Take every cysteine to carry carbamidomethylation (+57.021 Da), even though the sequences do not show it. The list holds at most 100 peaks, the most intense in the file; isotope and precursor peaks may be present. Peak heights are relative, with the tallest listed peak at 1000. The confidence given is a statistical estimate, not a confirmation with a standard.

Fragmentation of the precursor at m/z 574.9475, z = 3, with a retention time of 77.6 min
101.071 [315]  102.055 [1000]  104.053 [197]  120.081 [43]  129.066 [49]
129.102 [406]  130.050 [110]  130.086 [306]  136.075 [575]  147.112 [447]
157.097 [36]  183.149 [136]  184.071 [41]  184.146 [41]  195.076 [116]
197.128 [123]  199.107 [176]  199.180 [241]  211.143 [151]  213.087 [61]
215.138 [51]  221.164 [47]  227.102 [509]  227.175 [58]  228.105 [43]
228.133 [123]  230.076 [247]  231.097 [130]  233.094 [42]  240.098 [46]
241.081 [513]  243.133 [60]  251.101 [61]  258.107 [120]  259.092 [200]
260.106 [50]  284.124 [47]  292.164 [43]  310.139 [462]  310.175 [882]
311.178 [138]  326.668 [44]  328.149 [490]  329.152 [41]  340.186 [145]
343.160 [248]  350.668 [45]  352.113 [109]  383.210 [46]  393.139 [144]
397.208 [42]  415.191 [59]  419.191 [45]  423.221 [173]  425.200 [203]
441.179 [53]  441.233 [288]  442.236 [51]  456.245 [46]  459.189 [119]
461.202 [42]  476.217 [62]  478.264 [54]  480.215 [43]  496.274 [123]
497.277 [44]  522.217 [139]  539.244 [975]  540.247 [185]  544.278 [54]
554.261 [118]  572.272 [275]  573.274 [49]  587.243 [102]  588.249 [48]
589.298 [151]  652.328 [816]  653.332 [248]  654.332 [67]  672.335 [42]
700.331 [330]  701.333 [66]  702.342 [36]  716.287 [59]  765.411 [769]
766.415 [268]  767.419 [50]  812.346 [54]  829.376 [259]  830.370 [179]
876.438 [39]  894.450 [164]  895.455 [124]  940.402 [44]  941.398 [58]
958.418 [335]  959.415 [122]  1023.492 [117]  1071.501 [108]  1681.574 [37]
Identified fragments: 102.055 imm(E), 539.244 y4, 310.175 y2, 652.328 y5, 765.411 y6, 136.075 imm(Y), 241.081 int. EE-18, 227.102 int. PE, 328.149 int. PET, 310.139 int. PET-18, 147.112 y1, 129.102 y1-18, 958.418 b8, 700.331 b6, 101.071 imm(Q), 130.086 y1-17, 441.233 b4, 572.272 b5, 766.415 y6+i, 829.376 b7, 653.332 y5+i, 343.160 int. IND, 230.076 int. ND, 199.180 int. LI-28, 425.200 y3, 259.092 int. EE, 104.053 imm(M), 540.247 y4+i, 199.107 int. PE-28, 423.221 b4-18, 894.450 y7, 211.143 b2, 340.186 b3, 393.139 int. NDY, 522.217 y4-17, 311.178 y2+i, 183.149 a2, 231.097 int. ET, 895.455 y7+i, 228.133 int. IN, 959.415 b8+i, 258.107 int. QE, 459.189 int. PETM, 554.261 b5-18, 1023.492 y8, 1071.501 b9, 587.243 int. PETMQ, 654.332 y5+2i, 701.333 b6+i, 213.087 int. ET-18, 243.133 int. EL, 716.287 int. PETMQE, 227.175 int. LI, 941.398 b8-17, 544.278 a5, 812.346 b7-17, 215.138 int. EL-28, 442.236 b4+i, 260.106 int. MQ, 767.419 y6+2i, 573.274 b5+i, 588.249 int. PETMQ+i, 456.245 int. LIND, 240.098 int. QE-18, 383.210 y6^2, 326.668 y5^2, 940.402 b8-18, 292.164 y2-18, 228.105 int. PE+i, 233.094 int. TM, 672.335 a6, 329.152 int. PET+i, 876.438 y7-18, 702.342 b6+2i
Candidate peptides: {"LPETMQEELINDYK": "probable", "PLETMQEELINDYK": "unlikely"}
The peaks leave doubt about the order of one residue pair.
Formula: C75H119N17O27S
Calculated mass: 1721.8182 Da
Precursor error: +1.4 ppm
Bonds covered: 12 of 13
Protein match: Polyprotein allergen nematode domain-containing protein (Bma-npa-1, A0A4E9FPK7)
Residues: 377-390
Species: Brugia malayi
Observed mass: 1721.821 Da

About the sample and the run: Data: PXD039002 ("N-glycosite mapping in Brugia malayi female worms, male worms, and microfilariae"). The sample material stems from Brugia malayi. Sample details: material: whole worms; time: adult female; treatment: PNGase F deglycosylation in 18O water; extract: total tryptic peptides (no enrichment). Digestion of the proteins employed trypsin. Fragmentation: HCD; instrument: Q Exactive.